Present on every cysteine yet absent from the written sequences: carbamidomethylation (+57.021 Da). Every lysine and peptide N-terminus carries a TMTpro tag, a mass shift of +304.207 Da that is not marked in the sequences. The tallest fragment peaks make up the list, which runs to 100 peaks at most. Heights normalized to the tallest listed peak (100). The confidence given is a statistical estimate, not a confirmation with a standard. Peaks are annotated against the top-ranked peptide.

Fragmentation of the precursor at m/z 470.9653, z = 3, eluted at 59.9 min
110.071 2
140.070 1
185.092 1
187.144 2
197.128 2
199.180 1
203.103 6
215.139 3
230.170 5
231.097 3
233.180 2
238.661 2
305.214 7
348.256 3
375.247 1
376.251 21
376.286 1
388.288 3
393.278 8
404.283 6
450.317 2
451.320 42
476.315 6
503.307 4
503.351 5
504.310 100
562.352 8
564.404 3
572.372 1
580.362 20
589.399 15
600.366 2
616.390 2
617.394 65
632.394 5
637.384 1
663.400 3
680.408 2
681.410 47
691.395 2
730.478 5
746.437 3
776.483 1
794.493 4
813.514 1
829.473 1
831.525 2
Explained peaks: 187.14 = IT-CO internal | 197.13 = IT-H2O internal | 203.10 = TE-CO internal | 215.14 = IT internal | 231.10 = TE internal | 305.21 = tag ion | 348.26 = a1 | 376.25 = b1 | 451.32 = y1 | 476.32 = a2 | 504.31 = b2 | 562.35 = y2-H2O | 580.36 = y2 | 589.40 = a3 | 600.37 = b3-NH3 | 617.39 = b3 | 663.40 = y3-H2O | 681.41 = y3 | 730.48 = b4 | 776.48 = y4-H2O | 794.49 = y4 | 813.51 = b5-H2O | 831.53 = b5
Leading candidate: AQIITEK
Confidence: 0.99
Molecular formula: C51[13C]14H113N11[15N]4O18
Calculated monoisotopic mass: 1409.8739 Da
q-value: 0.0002
Source protein: Reticulon-4 (Rtn4, Q9JK11)
Residues: 480-486
Species: Rattus norvegicus
Precursor neutral mass: 1409.874 Da
Order taken from the database: none

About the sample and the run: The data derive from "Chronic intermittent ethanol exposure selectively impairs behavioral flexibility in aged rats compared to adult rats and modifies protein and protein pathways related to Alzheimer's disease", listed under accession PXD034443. The sample was obtained from Rattus norvegicus. Experimental condition: material: hippocampus; time: young adult (8 weeks old at start); tmt mix: ethanol gavage and water gavage rats; fraction: 6. Protein cleavage by trypsin. Measured on Q Exactive HF.